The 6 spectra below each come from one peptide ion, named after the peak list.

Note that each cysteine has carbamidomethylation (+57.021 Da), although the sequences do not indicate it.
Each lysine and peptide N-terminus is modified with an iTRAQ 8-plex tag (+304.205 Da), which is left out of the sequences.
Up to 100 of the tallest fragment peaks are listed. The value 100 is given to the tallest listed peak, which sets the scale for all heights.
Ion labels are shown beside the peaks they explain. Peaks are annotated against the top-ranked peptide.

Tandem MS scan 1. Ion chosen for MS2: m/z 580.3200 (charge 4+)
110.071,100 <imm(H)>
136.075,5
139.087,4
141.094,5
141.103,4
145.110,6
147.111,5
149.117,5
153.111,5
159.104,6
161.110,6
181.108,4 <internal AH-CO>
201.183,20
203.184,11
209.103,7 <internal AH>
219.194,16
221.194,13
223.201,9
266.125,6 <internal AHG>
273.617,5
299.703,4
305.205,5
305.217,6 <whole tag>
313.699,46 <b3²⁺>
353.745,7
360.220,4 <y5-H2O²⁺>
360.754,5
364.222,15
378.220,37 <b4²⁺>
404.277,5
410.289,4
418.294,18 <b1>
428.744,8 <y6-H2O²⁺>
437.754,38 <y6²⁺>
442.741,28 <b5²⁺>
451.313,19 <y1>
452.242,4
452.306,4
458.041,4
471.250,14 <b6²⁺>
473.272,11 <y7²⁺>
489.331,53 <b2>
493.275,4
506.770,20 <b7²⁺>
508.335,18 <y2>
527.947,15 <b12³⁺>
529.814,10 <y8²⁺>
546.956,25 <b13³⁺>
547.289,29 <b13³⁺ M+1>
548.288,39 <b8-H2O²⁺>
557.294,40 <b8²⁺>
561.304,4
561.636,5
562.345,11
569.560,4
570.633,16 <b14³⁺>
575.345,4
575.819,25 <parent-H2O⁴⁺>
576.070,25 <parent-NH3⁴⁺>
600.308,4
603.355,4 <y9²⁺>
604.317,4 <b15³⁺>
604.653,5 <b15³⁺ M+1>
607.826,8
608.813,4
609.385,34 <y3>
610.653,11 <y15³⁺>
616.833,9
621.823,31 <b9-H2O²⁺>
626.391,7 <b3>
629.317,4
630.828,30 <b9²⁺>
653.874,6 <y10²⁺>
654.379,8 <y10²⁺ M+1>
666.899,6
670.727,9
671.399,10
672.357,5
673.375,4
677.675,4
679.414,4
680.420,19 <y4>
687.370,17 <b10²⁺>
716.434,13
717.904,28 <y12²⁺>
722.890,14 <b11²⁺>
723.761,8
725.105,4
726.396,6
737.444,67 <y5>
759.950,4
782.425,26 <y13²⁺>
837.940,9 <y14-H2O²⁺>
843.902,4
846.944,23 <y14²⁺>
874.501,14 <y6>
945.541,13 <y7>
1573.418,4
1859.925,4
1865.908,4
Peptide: IAHEEGATFIAHGATGK
Conf.: 0.99

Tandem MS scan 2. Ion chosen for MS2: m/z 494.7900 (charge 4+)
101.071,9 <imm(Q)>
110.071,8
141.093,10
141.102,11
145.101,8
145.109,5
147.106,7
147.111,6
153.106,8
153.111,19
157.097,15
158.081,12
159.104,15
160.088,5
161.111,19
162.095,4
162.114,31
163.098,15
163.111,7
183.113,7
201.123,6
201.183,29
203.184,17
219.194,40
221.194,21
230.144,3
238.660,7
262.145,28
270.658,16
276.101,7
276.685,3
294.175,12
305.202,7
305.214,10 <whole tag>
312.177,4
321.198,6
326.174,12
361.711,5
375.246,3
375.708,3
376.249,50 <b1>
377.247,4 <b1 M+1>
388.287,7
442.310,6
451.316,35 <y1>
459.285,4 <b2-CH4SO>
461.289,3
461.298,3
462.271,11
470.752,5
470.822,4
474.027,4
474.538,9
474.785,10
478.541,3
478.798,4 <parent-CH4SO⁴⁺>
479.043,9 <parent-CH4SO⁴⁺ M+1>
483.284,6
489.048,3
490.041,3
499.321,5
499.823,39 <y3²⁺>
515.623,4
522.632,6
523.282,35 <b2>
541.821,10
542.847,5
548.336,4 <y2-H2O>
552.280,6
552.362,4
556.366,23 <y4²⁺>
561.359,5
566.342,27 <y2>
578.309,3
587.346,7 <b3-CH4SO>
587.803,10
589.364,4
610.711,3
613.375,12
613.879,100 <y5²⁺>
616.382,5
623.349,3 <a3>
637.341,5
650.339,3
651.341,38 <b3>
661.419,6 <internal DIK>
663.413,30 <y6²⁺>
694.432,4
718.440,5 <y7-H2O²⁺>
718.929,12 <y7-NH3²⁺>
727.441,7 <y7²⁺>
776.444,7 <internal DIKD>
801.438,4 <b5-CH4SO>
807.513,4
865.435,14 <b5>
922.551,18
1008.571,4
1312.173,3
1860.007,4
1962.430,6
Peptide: AM[+15.9949]QVDIKDK
Conf.: 0.99

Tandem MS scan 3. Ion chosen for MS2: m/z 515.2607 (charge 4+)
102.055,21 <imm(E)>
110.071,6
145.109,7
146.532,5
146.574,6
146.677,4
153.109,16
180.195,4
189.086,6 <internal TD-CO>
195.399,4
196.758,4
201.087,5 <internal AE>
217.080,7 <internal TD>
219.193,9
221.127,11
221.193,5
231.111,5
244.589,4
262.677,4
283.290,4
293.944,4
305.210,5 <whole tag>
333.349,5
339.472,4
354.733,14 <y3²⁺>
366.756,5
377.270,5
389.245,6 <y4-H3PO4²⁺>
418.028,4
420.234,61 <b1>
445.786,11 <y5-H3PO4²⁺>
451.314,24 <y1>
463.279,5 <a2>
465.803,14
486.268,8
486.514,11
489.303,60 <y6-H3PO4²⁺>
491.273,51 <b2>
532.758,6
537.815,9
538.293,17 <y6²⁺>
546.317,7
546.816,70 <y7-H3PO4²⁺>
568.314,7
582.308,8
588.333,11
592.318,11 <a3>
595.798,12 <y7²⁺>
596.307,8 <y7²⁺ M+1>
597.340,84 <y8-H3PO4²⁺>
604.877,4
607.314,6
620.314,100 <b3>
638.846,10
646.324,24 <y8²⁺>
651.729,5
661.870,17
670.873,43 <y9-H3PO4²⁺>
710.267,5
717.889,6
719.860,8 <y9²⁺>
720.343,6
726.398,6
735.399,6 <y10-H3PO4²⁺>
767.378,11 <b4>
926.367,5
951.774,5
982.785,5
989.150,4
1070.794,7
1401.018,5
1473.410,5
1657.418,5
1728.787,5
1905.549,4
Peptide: DAEFTDSLS[+79.9663]TRK
Conf.: 0.95

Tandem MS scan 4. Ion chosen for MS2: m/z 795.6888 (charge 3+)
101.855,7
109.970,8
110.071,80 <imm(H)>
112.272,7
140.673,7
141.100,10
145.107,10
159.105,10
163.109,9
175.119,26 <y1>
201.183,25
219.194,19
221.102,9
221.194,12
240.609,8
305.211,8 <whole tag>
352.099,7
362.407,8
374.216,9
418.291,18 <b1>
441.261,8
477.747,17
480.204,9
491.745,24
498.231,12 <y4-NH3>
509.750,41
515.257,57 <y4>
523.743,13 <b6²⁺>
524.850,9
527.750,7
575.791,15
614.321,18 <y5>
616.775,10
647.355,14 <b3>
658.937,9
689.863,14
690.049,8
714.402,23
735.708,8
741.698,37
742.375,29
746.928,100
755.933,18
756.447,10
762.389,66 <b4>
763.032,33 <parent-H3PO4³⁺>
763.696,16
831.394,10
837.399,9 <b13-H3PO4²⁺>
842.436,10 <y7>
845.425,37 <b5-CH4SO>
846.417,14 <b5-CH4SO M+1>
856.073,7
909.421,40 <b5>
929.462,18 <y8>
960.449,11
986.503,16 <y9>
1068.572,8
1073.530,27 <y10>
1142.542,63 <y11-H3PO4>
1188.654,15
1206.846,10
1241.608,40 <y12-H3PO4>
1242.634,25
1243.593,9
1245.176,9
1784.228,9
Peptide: LNDDM[+15.9949]HVS[+79.9663]SGSVEVPNER
Conf.: 0.85
Also possible: LNDDM[+15.9949]HVSS[+79.9663]GSVEVPNER, probability 0.15
The site of the modification is ambiguous.

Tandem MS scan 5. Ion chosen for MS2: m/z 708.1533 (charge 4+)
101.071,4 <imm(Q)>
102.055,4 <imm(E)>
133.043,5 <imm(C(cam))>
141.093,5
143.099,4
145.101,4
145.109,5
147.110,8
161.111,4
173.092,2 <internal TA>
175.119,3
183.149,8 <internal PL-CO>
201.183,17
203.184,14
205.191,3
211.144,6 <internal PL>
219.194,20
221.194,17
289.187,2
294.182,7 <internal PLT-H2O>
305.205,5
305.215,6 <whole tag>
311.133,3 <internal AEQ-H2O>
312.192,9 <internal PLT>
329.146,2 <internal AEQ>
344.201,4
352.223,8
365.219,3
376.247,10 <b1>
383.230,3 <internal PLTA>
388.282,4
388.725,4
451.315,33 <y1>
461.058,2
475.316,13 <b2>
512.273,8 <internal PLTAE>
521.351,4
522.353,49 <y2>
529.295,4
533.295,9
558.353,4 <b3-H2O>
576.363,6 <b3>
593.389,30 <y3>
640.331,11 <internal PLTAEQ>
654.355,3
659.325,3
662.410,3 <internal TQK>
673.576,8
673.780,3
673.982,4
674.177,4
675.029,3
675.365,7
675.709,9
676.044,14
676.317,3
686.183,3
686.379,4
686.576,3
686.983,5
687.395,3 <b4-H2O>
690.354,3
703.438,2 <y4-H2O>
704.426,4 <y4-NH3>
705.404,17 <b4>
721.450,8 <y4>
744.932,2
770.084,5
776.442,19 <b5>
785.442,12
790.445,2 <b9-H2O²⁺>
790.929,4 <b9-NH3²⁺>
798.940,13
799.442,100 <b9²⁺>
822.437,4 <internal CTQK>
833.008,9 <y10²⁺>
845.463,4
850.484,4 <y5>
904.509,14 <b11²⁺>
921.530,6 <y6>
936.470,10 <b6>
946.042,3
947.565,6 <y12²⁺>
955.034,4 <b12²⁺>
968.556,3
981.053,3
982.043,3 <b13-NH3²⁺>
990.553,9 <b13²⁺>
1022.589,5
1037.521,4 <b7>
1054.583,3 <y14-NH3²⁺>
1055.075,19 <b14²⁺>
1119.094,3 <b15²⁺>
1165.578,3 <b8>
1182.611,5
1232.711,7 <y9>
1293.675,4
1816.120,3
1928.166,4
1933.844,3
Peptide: AVTEACTQKPLTAEQAAK
Conf.: 0.99

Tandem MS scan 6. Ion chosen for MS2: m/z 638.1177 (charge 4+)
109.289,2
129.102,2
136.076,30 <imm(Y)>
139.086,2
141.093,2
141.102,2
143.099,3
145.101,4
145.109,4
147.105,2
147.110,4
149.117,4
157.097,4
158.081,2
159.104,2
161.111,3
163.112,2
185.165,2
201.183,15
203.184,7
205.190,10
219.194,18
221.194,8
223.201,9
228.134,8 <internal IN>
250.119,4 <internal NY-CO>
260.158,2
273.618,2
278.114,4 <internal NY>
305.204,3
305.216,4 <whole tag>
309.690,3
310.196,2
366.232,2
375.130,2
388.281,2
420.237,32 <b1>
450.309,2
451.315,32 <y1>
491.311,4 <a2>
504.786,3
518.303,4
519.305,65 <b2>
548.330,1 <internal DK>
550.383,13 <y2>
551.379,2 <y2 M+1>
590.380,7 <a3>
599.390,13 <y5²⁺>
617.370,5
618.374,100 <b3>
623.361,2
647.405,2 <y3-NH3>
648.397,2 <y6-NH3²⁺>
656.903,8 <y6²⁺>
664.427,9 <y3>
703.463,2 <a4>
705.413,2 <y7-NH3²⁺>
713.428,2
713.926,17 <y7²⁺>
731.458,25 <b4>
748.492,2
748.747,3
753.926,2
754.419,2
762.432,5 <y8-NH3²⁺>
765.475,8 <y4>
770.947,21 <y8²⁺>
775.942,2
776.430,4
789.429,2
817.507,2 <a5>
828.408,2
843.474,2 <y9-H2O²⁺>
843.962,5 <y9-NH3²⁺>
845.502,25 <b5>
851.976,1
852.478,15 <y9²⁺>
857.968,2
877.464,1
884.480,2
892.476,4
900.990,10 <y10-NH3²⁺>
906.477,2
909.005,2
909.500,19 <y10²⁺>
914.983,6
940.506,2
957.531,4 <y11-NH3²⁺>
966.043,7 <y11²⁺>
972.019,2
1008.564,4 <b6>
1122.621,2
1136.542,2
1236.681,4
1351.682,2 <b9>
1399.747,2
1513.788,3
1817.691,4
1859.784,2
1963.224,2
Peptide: DVVINYNNDKTNVK as its M+1 isotope
Conf.: 0.99

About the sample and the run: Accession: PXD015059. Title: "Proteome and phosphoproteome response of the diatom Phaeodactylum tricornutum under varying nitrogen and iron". The sample under study is from Phaeodactylum tricornutum. Measurements were performed with LTQ Orbitrap Velos as the instrument.